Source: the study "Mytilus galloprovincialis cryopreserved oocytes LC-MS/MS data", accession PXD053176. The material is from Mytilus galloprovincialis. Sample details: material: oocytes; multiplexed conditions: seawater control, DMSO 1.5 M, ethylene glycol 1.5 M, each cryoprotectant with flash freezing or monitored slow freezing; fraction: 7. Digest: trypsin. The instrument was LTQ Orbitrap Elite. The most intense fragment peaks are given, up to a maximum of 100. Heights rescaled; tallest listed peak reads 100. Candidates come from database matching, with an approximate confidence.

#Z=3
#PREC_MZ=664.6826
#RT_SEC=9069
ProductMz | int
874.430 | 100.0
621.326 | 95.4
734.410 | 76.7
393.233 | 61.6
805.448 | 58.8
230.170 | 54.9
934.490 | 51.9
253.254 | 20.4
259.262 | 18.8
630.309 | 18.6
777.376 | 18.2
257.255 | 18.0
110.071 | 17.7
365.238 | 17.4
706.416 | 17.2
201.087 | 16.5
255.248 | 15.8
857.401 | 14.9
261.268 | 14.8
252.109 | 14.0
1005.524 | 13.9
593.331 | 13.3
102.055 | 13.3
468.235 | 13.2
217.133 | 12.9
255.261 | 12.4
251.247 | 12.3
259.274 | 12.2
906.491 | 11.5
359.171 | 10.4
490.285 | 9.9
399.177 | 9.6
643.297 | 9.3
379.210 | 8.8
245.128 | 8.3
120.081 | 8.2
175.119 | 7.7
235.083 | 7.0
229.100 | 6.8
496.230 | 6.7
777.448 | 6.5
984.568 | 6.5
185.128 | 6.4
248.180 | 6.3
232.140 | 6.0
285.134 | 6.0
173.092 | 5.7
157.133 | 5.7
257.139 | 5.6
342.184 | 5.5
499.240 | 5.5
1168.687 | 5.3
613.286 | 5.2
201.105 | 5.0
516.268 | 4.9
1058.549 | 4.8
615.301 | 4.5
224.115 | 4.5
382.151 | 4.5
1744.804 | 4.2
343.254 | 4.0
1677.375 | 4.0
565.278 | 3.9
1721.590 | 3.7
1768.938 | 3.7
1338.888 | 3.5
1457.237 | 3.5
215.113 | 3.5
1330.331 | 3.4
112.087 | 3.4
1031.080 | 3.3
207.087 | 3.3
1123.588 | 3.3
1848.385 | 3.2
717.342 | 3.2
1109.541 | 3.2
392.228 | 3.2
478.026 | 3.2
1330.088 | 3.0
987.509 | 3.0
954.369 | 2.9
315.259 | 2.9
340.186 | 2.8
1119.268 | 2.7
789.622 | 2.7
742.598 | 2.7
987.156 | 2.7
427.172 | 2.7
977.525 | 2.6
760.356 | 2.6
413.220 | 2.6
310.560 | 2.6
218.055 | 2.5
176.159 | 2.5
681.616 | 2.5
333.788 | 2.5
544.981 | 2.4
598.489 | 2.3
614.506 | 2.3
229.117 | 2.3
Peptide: [TMT6plex]-YPMLAEAIPFNHFGR
Reliability: 0.99
PTMs: a TMT 6/10/11-plex tag on the N-terminus | Elemental formula: C91[13C]4H139N22[15N]O22S | Precursor error: -1.5 ppm | Intensity explained: 76% | Protein's organism: Mytilus galloprovincialis
Assigned peaks:
874.430,y7
621.326,b3
734.410,b4
393.233,b1
805.448,b5
230.170,intact tag
934.490,b6
630.309,y5
777.376,y6
110.071,H immonium
365.238,a1
706.416,a4
201.087,int AE
857.401,y7-NH3
252.109,int NH
1005.524,b7
593.331,a3
102.055,E immonium
217.133,int PF-CO
906.491,a6
359.171,int PFN
490.285,b2
399.177,int FNH
643.297,int PFNHF
379.210,y3
245.128,int PF
120.081,F immonium
175.119,y1
229.100,int PM
496.230,int PFNH
777.448,a5
185.128,int LA
232.140,y2
285.134,int HF
173.092,int AE-CO
157.133,int LA-CO
257.139,int HF-CO
342.184,int PML
499.240,y4-NH3
613.286,y5-NH3
201.105,int PM-CO
516.268,y4
1058.549,y9
224.115,int NH-CO
215.113,y2-NH3
112.087,R-NH3 immonium
987.509,y8
760.356,y6-NH3
413.220,int PMLA